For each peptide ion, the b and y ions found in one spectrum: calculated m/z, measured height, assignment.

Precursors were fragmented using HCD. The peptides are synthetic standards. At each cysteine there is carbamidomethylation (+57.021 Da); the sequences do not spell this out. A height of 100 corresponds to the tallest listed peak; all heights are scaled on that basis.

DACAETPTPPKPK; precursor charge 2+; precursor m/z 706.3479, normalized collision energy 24
147.113 ... 1 [y1]
187.071 ... 5 [b2]
244.166 ... 41 [y2]
347.102 ... 37 [b3]
372.261 ... 1 [y3]
418.139 ... 21 [b4]
433.261 ... 2 [y8^2+]
469.313 ... 5 [y4]
533.301 ... 4 [y10^2+]
547.182 ... 30 [b5]
566.366 ... 57 [y5]
613.316 ... 61 [y11^2+]
648.229 ... 34 [b6]
648.834 ... 26 [y12^2+]
667.414 ... 3 [y6]
745.282 ... 1 [b7]
764.466 ... 100 [y7]
846.330 ... 13 [b8]
865.514 ... 61 [y8]
994.557 ... 39 [y9]
1065.594 ... 38 [y10]
1168.530 ... 11 [b11]
1225.625 ... 5 [y11]
1265.583 ... 1 [b12]

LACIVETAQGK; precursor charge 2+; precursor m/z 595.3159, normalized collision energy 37
147.113 ... 7 [y1]
185.128 ... 29 [b2]
204.134 ... 26 [y2]
317.164 ... 10 [y6^2+]
332.193 ... 29 [y3]
345.159 ... 75 [b3]
403.230 ... 32 [y4]
458.243 ... 4 [b4]
503.255 ... 3 [y9^2+]
504.278 ... 46 [y5]
633.320 ... 52 [y6]
732.389 ... 100 [y7]
845.473 ... 33 [y8]
1005.503 ... 15 [y9]
1076.541 ... 7 [y10]

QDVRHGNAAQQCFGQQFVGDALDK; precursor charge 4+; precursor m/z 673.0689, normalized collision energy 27
147.113 ... 16 [y1]
244.093 ... 7 [b2]
262.140 ... 12 [y2]
359.193 ... 3 [y7^2+]
359.844 ... 4 [b10^3+]
375.224 ... 10 [y3]
402.531 ... 16 [b11^3+]
439.715 ... 4 [b8^2+]
446.261 ... 18 [y4]
455.874 ... 12 [b12^3+]
475.234 ... 12 [b9^2+]
523.904 ... 13 [b14^3+]
539.263 ... 33 [b10^2+]
561.288 ... 7 [y5]
566.590 ... 8 [b15^3+]
589.296 ... 4 [y11^2+]
603.292 ... 41 [b11^2+]
609.276 ... 15 [b16^3+]
618.309 ... 100 [y6]
658.299 ... 10 [b17^3+]
683.307 ... 71 [b12^2+]
717.378 ... 66 [y7]
742.846 ... 6 [y13^2+]
756.842 ... 34 [b13^2+]
785.352 ... 30 [b14^2+]
849.382 ... 36 [b15^2+]
854.403 ... 4 [y23^3+]
864.446 ... 65 [y8]
878.423 ... 10 [b8]
913.411 ... 42 [b16^2+]
949.460 ... 9 [b9]
986.945 ... 16 [b17^2+]
992.505 ... 24 [y9]
1077.518 ... 5 [b10]
1120.563 ... 4 [y10]
1177.585 ... 13 [y11]
1205.577 ... 4 [b11]

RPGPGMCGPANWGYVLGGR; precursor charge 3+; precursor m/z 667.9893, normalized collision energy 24
175.119 ... 15 [y1]
254.161 ... 12 [b2]
289.162 ... 22 [y3]
402.246 ... 31 [y4]
407.178 ... 10 [b8^2+]
454.243 ... 13 [y8^2+]
455.705 ... 12 [b9^2+]
491.223 ... 12 [b10^2+]
501.314 ... 31 [y5]
511.264 ... 5 [y9^2+]
546.783 ... 4 [y10^2+]
548.245 ... 26 [b11^2+]
595.309 ... 15 [y11^2+]
596.297 ... 5 [b6]
623.820 ... 4 [y12^2+]
641.284 ... 48 [b12^2+]
664.378 ... 36 [y6]
669.795 ... 17 [b13^2+]
721.399 ... 100 [y7]
751.327 ... 11 [b14^2+]
756.328 ... 7 [b7]
800.861 ... 7 [b15^2+]
813.349 ... 19 [b8]
874.903 ... 6 [y17^2+]
907.478 ... 35 [y8]
981.439 ... 15 [b10]
1021.521 ... 14 [y9]
1092.558 ... 6 [y10]
1095.482 ... 24 [b11]

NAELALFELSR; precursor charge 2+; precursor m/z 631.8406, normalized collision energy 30
175.119 ... 5 [y1]
186.087 ... 68 [b2]
262.151 ... 9 [y2]
315.130 ... 60 [b3]
375.235 ... 8 [y3]
382.719 ... 1 [y6^2+]
428.214 ... 14 [b4]
474.779 ... 1 [y8^2+]
499.251 ... 13 [b5]
504.278 ... 20 [y4]
612.335 ... 2 [b6]
651.346 ... 62 [y5]
764.430 ... 64 [y6]
835.467 ... 100 [y7]
948.551 ... 67 [y8]
1077.594 ... 45 [y9]
1148.631 ... 2 [y10]

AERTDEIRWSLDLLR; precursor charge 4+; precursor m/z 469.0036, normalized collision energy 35
144.605 ... 1 [y2^2+]
175.119 ... 47 [y1]
179.098 ... 1 [b3^2+]
201.087 ... 5 [b2]
201.147 ... 4 [y3^2+]
229.622 ... 1 [b4^2+]
258.661 ... 1 [y4^2+]
287.135 ... 4 [b5^2+]
288.203 ... 69 [y2]
315.203 ... 1 [y5^2+]
324.502 ... 1 [b8^3+]
351.656 ... 2 [b6^2+]
357.188 ... 4 [b3]
386.528 ... 1 [b9^3+]
401.287 ... 77 [y3]
415.539 ... 1 [b10^3+]
458.236 ... 1 [b4]
486.249 ... 28 [b8^2+]
516.314 ... 100 [y4]
529.809 ... 9 [y8^2+]
573.263 ... 20 [b5]
579.289 ... 10 [b9^2+]
586.351 ... 20 [y9^2+]
601.323 ... 37 [y14^3+]
622.805 ... 98 [b10^2+]
629.398 ... 5 [y5]
650.872 ... 8 [y10^2+]
679.347 ... 12 [b11^2+]
702.305 ... 14 [b6]
708.386 ... 2 [y11^2+]
716.430 ... 2 [y6]
736.860 ... 36 [b12^2+]
758.910 ... 2 [y12^2+]
793.402 ... 1 [b13^2+]
815.389 ... 2 [b7]
901.481 ... 1 [y14^2+]
902.509 ... 2 [y7]

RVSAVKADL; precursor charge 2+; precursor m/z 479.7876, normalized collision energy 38
132.102 ... 16 [y1]
247.129 ... 18 [y2]
256.177 ... 2 [b2]
318.166 ... 1 [y3]
321.208 ... 1 [b6^2+]
343.209 ... 3 [b3]
356.727 ... 43 [b7^2+]
414.240 ... 64 [b8^2+]
414.246 ... 64 [b4]
446.261 ... 5 [y4]
513.314 ... 100 [b5]
641.409 ... 46 [b6]
712.446 ... 9 [b7]
802.467 ... 1 [y8]
827.473 ... 6 [b8]

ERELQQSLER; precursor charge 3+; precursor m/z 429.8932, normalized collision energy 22
175.119 ... 11 [y1]
208.100 ... 1 [b3^2+]
209.126 ... 4 [y3^2+]
252.642 ... 6 [y4^2+]
264.642 ... 2 [b4^2+]
286.151 ... 5 [b2]
304.162 ... 30 [y2]
316.672 ... 7 [y5^2+]
328.672 ... 25 [b5^2+]
380.701 ... 2 [y6^2+]
392.701 ... 14 [b6^2+]
415.194 ... 14 [b3]
417.246 ... 46 [y3]
436.217 ... 8 [b7^2+]
492.759 ... 1 [b8^2+]
504.278 ... 100 [y4]
528.278 ... 43 [b4]
579.815 ... 1 [y9^2+]
632.336 ... 59 [y5]
656.336 ... 33 [b5]
760.395 ... 2 [y6]
784.395 ... 5 [b6]
871.427 ... 1 [b7]

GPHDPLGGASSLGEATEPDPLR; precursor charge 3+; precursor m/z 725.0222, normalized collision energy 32
155.081 ... 3 [b2]
175.119 ... 12 [y1]
193.132 ... 1 [y3^2+]
288.203 ... 1 [y2]
292.140 ... 2 [b3]
299.171 ... 9 [y5^2+]
309.156 ... 1 [b6^2+]
337.666 ... 1 [b7^2+]
366.177 ... 1 [b8^2+]
385.256 ... 100 [y3]
401.696 ... 4 [b9^2+]
407.167 ... 11 [b4]
445.212 ... 2 [b10^2+]
488.728 ... 3 [b11^2+]
500.283 ... 4 [y4]
504.220 ... 1 [b5]
514.256 ... 1 [y9^2+]
545.270 ... 2 [b12^2+]
573.781 ... 2 [b13^2+]
597.336 ... 73 [y5]
617.304 ... 5 [b6]
638.302 ... 3 [b14^2+]
673.820 ... 1 [b15^2+]
674.326 ... 4 [b7]
686.341 ... 1 [y13^2+]
724.344 ... 1 [b16^2+]
726.378 ... 17 [y6]
731.347 ... 4 [b8]
802.384 ... 7 [b9]
827.426 ... 23 [y7]
889.416 ... 4 [b10]
898.463 ... 15 [y8]
976.448 ... 7 [b11]
1027.505 ... 5 [y9]
1084.527 ... 20 [y10]
1089.532 ... 4 [b12]
1146.554 ... 3 [b13]
1197.611 ... 2 [y11]
1275.596 ... 2 [b14]
1284.643 ... 1 [y12]
1346.634 ... 1 [b15]
1576.724 ... 1 [b17]

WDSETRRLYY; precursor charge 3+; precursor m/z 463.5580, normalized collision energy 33
182.081 ... 10 [y1]
302.114 ... 1 [b2]
345.145 ... 4 [y2]
385.719 ... 1 [y5^2+]
436.243 ... 22 [y6^2+]
500.764 ... 3 [y7^2+]
544.280 ... 42 [y8^2+]
601.794 ... 100 [y9^2+]
614.330 ... 2 [y4]

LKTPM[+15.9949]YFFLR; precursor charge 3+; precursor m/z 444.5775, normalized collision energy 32
175.119 ... 47 [y1]
218.139 ... 2 [y3^2+]
220.647 ... 3 [b4^2+]
242.186 ... 11 [b2]
288.203 ... 32 [y2]
291.674 ... 3 [y4^2+]
294.165 ... 6 [b5^2+]
343.234 ... 6 [b3]
435.271 ... 100 [y3]
440.287 ... 8 [b4]
495.249 ... 40 [y7^2+]
545.773 ... 4 [y8^2+]
582.340 ... 76 [y4]
587.322 ... 9 [b5]
609.821 ... 8 [y9^2+]
745.403 ... 56 [y5]
750.385 ... 3 [b6]
892.439 ... 7 [y6]
989.491 ... 15 [y7]

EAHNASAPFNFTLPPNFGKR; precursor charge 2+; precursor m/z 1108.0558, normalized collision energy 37
175.119 ... 25 [y1]
338.146 ... 56 [b3]
360.235 ... 10 [y3]
452.189 ... 33 [b4]
523.226 ... 20 [b5]
610.258 ... 20 [b6]
681.295 ... 22 [b7]
815.452 ... 100 [y7]
1029.584 ... 15 [y9]
1534.817 ... 25 [y13]

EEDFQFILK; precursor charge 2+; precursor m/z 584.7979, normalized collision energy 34
147.113 ... 75 [y1]
259.092 ... 10 [b2]
260.197 ... 100 [y2]
373.281 ... 39 [y3]
374.119 ... 5 [b3]
398.242 ... 5 [y6^2+]
520.349 ... 83 [y4]
648.408 ... 55 [y5]
649.246 ... 5 [b5]
795.476 ... 33 [y6]
796.315 ... 1 [b6]
910.503 ... 54 [y7]
1039.546 ... 6 [y8]

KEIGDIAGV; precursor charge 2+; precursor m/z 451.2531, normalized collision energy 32
118.086 ... 59 [y1]
175.108 ... 100 [y2]
246.145 ... 12 [y3]
258.145 ... 11 [b2]
272.142 ... 1 [b5^2+]
328.684 ... 1 [b6^2+]
359.229 ... 1 [y4]
364.203 ... 2 [b7^2+]
371.229 ... 22 [b3]
392.714 ... 1 [b8^2+]
428.250 ... 7 [b4]
543.277 ... 47 [b5]
656.361 ... 53 [b6]
727.398 ... 19 [b7]
784.420 ... 14 [b8]